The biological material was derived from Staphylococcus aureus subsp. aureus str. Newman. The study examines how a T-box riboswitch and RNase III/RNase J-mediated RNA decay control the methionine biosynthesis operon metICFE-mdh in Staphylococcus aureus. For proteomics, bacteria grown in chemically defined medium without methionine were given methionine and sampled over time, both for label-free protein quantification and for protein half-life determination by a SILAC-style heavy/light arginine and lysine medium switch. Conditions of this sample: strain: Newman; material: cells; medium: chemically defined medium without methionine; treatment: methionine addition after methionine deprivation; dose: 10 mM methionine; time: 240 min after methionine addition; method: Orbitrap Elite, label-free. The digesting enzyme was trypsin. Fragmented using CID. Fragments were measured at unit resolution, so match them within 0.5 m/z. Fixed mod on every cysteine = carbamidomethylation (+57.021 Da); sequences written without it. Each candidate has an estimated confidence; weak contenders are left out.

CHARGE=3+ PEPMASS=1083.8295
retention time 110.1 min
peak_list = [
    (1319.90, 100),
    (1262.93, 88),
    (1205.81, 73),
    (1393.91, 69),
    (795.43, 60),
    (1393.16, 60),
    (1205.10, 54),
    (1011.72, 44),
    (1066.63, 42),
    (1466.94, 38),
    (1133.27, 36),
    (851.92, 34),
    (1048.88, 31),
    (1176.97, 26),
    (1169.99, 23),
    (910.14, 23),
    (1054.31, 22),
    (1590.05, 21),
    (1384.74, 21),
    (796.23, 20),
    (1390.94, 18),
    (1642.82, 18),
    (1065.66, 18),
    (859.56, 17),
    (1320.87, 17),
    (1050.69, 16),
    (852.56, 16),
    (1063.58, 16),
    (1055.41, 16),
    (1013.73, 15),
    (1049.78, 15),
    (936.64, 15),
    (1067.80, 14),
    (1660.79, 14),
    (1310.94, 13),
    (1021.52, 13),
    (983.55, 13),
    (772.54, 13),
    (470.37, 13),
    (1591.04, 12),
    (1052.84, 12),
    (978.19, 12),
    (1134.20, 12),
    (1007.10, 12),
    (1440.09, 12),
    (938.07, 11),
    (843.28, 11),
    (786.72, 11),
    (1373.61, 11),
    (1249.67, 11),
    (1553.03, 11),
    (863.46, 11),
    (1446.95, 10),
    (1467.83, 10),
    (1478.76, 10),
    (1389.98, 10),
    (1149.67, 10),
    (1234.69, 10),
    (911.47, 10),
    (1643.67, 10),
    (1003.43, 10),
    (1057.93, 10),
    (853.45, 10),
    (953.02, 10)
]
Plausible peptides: {"TSEFFNDGSVGSGFDLPDKTCETCGAPLIK": 0.90}
Modifications: only the fixed ones
Chemical formula: C140H213N35O50S2
Calculated mass: 3248.4642 Da
Error: +0.8 ppm
Intensity explained: 43%
Bond coverage: 14 of 29
Protein: DNA polymerase III PolC-type (polC, A6QGG4)
Species: Staphylococcus aureus
Measured neutral mass: 3248.467 Da
Order not shown by the fragments: T1-S2, V10-S12, G13-D15, P17-K19, T20-E22, T23-A26, P27-K30
Fragment ions:
mz,ion
1319.90,y25²⁺
1262.93,y24²⁺
795.43,y14²⁺
1393.16,y26²⁺
1205.10,y23²⁺
1011.72,y18²⁺
1466.94,y27²⁺
1133.27,y21²⁺
851.92,y15²⁺
1176.97,y22²⁺
1390.94,b26²⁺
859.56,y8
1660.79,b16
1021.52,y28³⁺
470.37,y4
1249.67,y11